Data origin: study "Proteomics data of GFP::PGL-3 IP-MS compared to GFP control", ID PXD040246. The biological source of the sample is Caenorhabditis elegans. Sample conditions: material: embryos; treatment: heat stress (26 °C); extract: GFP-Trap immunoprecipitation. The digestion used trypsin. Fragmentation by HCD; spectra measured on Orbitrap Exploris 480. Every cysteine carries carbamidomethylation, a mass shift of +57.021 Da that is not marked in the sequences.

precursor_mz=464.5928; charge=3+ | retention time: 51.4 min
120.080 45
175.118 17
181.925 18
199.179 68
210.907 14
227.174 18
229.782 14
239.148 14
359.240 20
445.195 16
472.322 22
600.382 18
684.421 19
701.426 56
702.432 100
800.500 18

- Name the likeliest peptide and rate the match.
  - SSAAQFVTQLALR, confident

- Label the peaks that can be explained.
  F immonium at 120.080, y1 at 175.118, y3 at 359.240, b5 at 445.195, y4 at 472.322, y5 at 600.382, y6 at 701.426, y7 at 800.500